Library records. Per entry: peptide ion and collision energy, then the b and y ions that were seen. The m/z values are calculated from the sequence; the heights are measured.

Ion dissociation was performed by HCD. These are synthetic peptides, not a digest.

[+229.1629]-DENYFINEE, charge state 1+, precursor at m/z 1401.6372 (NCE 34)
345.197	40 <b1>
391.146	2 <y3>
474.240	35 <b2>
588.283	82 <b3>
751.346	100 <b4>
898.414	90 <b5>
1011.498	25 <b6>
1125.541	14 <b7>
1254.584	5 <b8>

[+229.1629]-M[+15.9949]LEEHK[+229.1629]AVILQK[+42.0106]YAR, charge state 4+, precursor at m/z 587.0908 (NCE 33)
175.119	8 <y1>
246.156	4 <y2>
290.166	3 <y4(2+)>
354.195	4 <y5(2+)>
377.206	3 <b1>
409.219	19 <y3>
410.737	8 <y6(2+)>
414.902	46 <b6(3+)>
438.581	100 <b7(3+)>
443.221	16 <b5(2+)>
467.279	2 <y7(2+)>
471.604	79 <b8(3+)>
487.643	2 <y10(3+)>
490.290	3 <b2>
509.299	42 <b9(3+)>
533.330	4 <y11(3+)>
546.993	9 <b10(3+)>
576.344	4 <y12(3+)>
579.325	29 <y4>
589.680	4 <b11(3+)>
619.332	9 <b3>
621.849	4 <b6(2+)>
646.381	1 <b12(3+)>
657.368	5 <b7(2+)>
706.902	10 <b8(2+)>
707.383	44 <y5>
730.961	14 <y10(2+)>
748.375	9 <b4>
763.444	9 <b9(2+)>
799.491	3 <y11(2+)>
819.986	4 <b10(2+)>
820.468	39 <y6>
884.016	1 <b11(2+)>
933.552	25 <y7>
1032.620	6 <y8>
1103.657	8 <y9>

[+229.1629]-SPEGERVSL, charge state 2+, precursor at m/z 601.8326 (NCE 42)
132.102	15 <y1>
219.134	33 <y2>
317.202	100 <b1>
318.202	14 <y3>
414.255	2 <b2>
443.235	54 <b6(2+)>
443.735	31 <y8(2+)>
474.303	27 <y4>
492.769	5 <b7(2+)>
536.285	16 <b8(2+)>
543.298	61 <b3>
600.319	38 <b4>
603.346	3 <y5>
660.367	43 <y6>
729.362	31 <b5>
789.410	7 <y7>
886.463	43 <y8>